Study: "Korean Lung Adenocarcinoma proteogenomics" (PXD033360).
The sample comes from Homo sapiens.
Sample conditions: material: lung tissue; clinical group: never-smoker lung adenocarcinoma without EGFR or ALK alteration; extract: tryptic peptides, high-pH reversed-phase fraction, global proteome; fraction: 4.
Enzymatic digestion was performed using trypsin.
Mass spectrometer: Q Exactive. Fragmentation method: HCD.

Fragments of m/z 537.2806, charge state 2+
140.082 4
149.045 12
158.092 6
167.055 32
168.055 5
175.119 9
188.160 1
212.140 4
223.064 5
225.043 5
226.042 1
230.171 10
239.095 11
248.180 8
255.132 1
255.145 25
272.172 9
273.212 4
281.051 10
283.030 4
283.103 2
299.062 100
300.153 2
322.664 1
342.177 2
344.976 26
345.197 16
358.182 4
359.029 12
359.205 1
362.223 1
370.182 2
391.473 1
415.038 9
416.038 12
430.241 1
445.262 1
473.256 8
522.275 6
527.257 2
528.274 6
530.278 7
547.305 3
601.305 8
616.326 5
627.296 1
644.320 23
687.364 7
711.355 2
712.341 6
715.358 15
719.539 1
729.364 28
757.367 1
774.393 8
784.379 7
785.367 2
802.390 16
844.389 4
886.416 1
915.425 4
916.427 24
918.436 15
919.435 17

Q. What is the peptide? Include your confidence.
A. [+229.1629]-DQGNASPR
Match confidence: secure, 99%

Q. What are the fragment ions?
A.
| m/z | ion |
|---|---|
| 158.09 | y1-NH3 |
| 175.12 | y1 |
| 230.17 | cleaved tag |
| 255.15 | y2-NH3 |
| 272.17 | y2 |
| 342.18 | y3-NH3 |
| 345.20 | b1 |
| 359.21 | y3 |
| 430.24 | y4 |
| 445.26 | a2 |
| 473.26 | b2 |
| 527.26 | y5-NH3 |
| 528.27 | prec-H2O^2 |
| 530.28 | b3 |
| 601.31 | y6 |
| 616.33 | a4 |
| 627.30 | b4-NH3 |
| 644.32 | b4 |
| 687.36 | a5 |
| 711.36 | y7-H2O |
| 712.34 | y7-NH3 |
| 715.36 | b5 |
| 729.36 | y7 |
| 774.39 | a6 |
| 784.38 | b6-H2O |
| 785.37 | b6-NH3 |
| 802.39 | b6 |

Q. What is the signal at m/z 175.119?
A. At m/z 175.119: y1, corresponding to the last residue (R), charge 1+.